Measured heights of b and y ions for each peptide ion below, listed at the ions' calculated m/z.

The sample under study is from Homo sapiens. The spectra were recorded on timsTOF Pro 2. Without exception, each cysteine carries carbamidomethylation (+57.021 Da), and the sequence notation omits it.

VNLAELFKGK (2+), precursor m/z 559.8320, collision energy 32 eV
- 214.119   589 <b2>
- 327.203   318 <b3>
- 332.229   374 <y3>
- 398.240   454 <b4>
- 479.298   259 <y4>
- 527.282   314 <b5>
- 592.382   633 <y5>
- 640.366   505 <b6>
- 721.424   987 <y6>
- 792.461   609 <y7>
- 905.545   999 <y8>
- 915.530   446 <b8>
- 972.551   139 <b9>
- 1019.588   386 <y9>

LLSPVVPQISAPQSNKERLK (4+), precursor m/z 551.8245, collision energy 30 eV
- 314.207   400 <b3>
- 437.759   788 <y7²⁺>
- 510.329   801 <b5>
- 545.341   433 <y4>
- 550.315   371 <y9²⁺>
- 585.833   446 <y10²⁺>
- 609.397   999 <b6>
- 629.349   512 <y11²⁺>
- 685.891   483 <y12²⁺>
- 706.450   400 <b7>
- 749.920   685 <y13²⁺>
- 787.478   293 <y6>
- 798.447   640 <y14²⁺>
- 834.508   268 <b8>
- 847.981   508 <y15²⁺>
- 874.510   37 <y7>
- 897.515   272 <y16²⁺>
- 1002.569   252 <y8>
- 1099.622   475 <y9>
- 1257.691   223 <y11>
- 1370.775   215 <y12>

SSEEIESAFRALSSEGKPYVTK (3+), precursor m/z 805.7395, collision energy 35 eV
- 433.157   645 <b4>
- 546.241   580 <b5>
- 548.288   408 <y10²⁺>
- 604.283   550 <b11²⁺>
- 604.830   496 <y11²⁺>
- 607.345   243 <y5>
- 675.283   223 <b6>
- 704.341   206 <b13²⁺>
- 718.399   283 <y13²⁺>
- 762.315   186 <b7>
- 791.933   344 <y14²⁺>
- 792.461   537 <y7>
- 827.452   395 <y15²⁺>
- 833.352   186 <b8>
- 870.968   584 <y16²⁺>
- 904.937   449 <b17²⁺>
- 921.504   192 <y8>
- 935.489   999 <y17²⁺>
- 992.031   327 <y18²⁺>
- 1008.536   122 <y9>
- 1056.552   614 <y19²⁺>
- 1084.529   310 <b20²⁺>
- 1095.568   287 <y10>
- 1121.073   449 <y20²⁺>
- 1135.053   385 <b21²⁺>
- 1136.522   338 <b10>
- 1208.652   128 <y11>
- 1279.689   74 <y12>
- 1320.643   34 <b12>
- 1494.707   324 <b14>

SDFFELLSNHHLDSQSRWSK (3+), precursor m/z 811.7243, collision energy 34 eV
- 350.135   614 <b3>
- 497.203   389 <b4>
- 497.241   439 <y8²⁺>
- 553.783   480 <y9²⁺>
- 622.313   332 <y10²⁺>
- 626.246   465 <b5>
- 663.357   271 <y5>
- 690.842   355 <y11²⁺>
- 739.330   728 <b6>
- 747.863   366 <y12²⁺>
- 778.362   267 <b13²⁺>
- 791.379   999 <y13²⁺>
- 791.416   290 <y6>
- 847.922   317 <y14²⁺>
- 852.414   435 <b7>
- 904.464   496 <y15²⁺>
- 968.985   385 <y16²⁺>
- 993.475   301 <y8>
- 1042.519   99 <y17²⁺>
- 1116.053   446 <y18²⁺>
- 1173.567   305 <y19²⁺>
- 1190.548   244 <b10>
- 1327.607   34 <b11>
- 1440.691   297 <b12>

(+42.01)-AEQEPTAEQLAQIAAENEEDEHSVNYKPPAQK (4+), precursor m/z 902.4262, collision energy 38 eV
- 243.098   643 <b2>
- 346.208   136 <y3>
- 371.156   615 <b3>
- 443.261   131 <y4>
- 473.261   95 <y8²⁺>
- 500.199   999 <b4>
- 540.314   461 <y5>
- 597.251   91 <b5>
- 634.841   130 <y11²⁺>
- 668.409   77 <y6>
- 698.299   122 <b6>
- 699.362   188 <y12²⁺>
- 756.876   145 <y13²⁺>
- 769.336   70 <b7>
- 821.397   130 <y14²⁺>
- 831.472   90 <y7>
- 885.918   183 <y15²⁺>
- 898.379   135 <b8>
- 942.940   203 <y16²⁺>
- 945.515   116 <y8>
- 1007.461   210 <y17²⁺>
- 1026.438   100 <b9>
- 1042.980   542 <y18²⁺>
- 1044.584   100 <y9>
- 1078.498   544 <y19²⁺>
- 1131.616   162 <y10>
- 1135.040   385 <y20²⁺>
- 1139.521   116 <b10>
- 1199.069   262 <y21²⁺>
- 1210.559   95 <b11>
- 1234.588   125 <y22²⁺>
- 1291.130   110 <y23²⁺>
- 1338.617   58 <b12>
- 1355.159   99 <y24²⁺>
- 1419.681   157 <y25²⁺>
- 1455.199   14 <y26²⁺>
- 1470.144   123 <b26²⁺>
- 1505.723   194 <y27²⁺>
- 1522.738   12 <b14>
- 1666.763   12 <b30²⁺>

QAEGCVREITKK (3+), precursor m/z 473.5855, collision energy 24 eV
- 517.295   999 <y8²⁺>
- 545.805   744 <y9²⁺>
- 610.327   865 <y10²⁺>
- 618.382   662 <y5>
- 636.822   675 <b11²⁺>
- 645.845   274 <y11²⁺>
- 1090.604   127 <y9>

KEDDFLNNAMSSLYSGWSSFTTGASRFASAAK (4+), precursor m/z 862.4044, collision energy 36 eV
- 431.701   480 <b7²⁺>
- 488.199   504 <b4>
- 488.722   514 <b8²⁺>
- 524.241   713 <b9²⁺>
- 533.786   601 <y11²⁺>
- 589.761   432 <b10²⁺>
- 633.277   524 <b11²⁺>
- 635.267   679 <b5>
- 657.844   432 <y13²⁺>
- 676.793   548 <b12²⁺>
- 701.360   534 <y14²⁺>
- 733.335   461 <b13²⁺>
- 744.876   485 <y15²⁺>
- 748.351   781 <b6>
- 814.867   500 <b14²⁺>
- 837.915   529 <y16²⁺>
- 858.383   301 <b15²⁺>
- 862.394   402 <b7>
- 866.426   979 <y17²⁺>
- 908.495   432 <y9>
- 909.942   873 <y18²⁺>
- 976.437   437 <b8>
- 979.933   402 <b17²⁺>
- 991.474   519 <y19²⁺>
- 1047.474   655 <b9>
- 1048.016   708 <y20²⁺>
- 1066.564   276 <y11>
- 1091.532   679 <y21²⁺>
- 1135.048   999 <y22²⁺>
- 1140.499   223 <b20²⁺>
- 1178.515   242 <b10>
- 1200.568   475 <y23²⁺>
- 1236.087   747 <y24²⁺>
- 1265.547   393 <b11>
- 1314.680   213 <y13>
- 1349.092   354 <b25²⁺>
- 1352.579   291 <b12>
- 1465.663   402 <b13>